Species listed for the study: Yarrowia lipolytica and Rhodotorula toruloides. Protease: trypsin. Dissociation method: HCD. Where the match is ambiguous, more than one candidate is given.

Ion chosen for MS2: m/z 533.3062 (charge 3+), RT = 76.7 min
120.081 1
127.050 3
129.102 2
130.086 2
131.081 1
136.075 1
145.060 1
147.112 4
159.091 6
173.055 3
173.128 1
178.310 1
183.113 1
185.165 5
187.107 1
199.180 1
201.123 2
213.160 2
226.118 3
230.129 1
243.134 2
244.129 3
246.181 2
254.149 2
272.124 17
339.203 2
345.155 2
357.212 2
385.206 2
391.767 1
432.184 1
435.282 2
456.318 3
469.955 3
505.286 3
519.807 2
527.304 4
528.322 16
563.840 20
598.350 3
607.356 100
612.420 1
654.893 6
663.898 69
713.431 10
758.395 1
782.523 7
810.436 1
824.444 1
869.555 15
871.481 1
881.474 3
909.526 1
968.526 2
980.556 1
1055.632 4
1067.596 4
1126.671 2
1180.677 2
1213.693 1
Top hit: GDVLSAWSGLRPLVK
Confidence: very strong, 99%
Mods: none; Elemental formula: C73H120N20O20; Monoisotopic mass: 1596.8988 Da; Matched intensity: 88%; Cleavages seen: 11 of 14; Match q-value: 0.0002; Measured neutral mass: 1596.897 Da; Order not shown by the fragments: G1-D2, G9-L10, P12-L13
Fragment assignments: 129.10 y1-H2O, 130.09 y1-NH3, 145.06 a2, 147.11 y1, 159.09 immonium W, 173.06 b2, 173.13 int(LS-CO), 183.11 int(LS-H2O), 185.17 int(VL-CO), 201.12 int(LS), 213.16 int(VL), 244.13 a3, 246.18 y2, 272.12 b3, 345.16 int(SAW), 357.21 a4, 385.21 b4, 391.77 y7 2+, 432.18 int(SAWS), 435.28 y8 2+, 456.32 y4, 519.81 y9-NH3 2+, 527.30 precursor-H2O 3+, 528.32 y9 2+, 563.84 y10 2+, 598.35 y11-H2O 2+, 607.36 y11 2+, 612.42 y5, 654.89 y12-H2O 2+, 663.90 y12 2+, 713.43 y13 2+, 782.52 y7, 869.56 y8, 1055.63 y9, 1126.67 y10, 1213.69 y11